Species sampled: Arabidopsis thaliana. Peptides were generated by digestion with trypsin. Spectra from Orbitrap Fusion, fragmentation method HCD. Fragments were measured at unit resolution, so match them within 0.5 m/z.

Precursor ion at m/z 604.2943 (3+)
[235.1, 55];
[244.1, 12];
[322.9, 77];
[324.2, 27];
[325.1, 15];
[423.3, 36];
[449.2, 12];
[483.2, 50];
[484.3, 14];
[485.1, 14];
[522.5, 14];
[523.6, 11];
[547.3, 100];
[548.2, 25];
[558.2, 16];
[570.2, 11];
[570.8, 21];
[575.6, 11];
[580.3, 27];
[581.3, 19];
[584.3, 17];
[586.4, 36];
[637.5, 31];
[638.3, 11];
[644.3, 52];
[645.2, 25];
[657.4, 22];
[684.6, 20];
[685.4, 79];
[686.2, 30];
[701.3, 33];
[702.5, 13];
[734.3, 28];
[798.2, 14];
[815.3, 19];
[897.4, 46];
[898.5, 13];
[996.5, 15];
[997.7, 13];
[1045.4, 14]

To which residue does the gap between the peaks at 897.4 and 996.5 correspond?
Delta = 99.1; match: valine (V) (residue mass 99.1).

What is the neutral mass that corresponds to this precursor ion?
1809.861 Da; that is (m/z − 1.00728) times 3.

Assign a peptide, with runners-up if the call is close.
{"YVWHVPDVNGPPM(+15.99)QR": "99%"}

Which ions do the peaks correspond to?
547.3 y4 | 685.4 b5 | 322.9 y5(2+) | 235.1 a2 | 644.3 y5 | 897.4 b7 | 586.4 b4 | 701.3 y6 | 686.2 b5+i | 548.2 y4+i | 645.2 y5+i | 657.4 a5 | 815.3 y7 | 584.3 b10(2+) | 996.5 b8 | 898.5 b7+i | 449.2 b3 or b7(2+)

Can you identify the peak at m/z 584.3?
The ion observed at m/z 584.3 is b10(2+). It represents the first 10 residues (YVWHVPDVNG), charge 2+.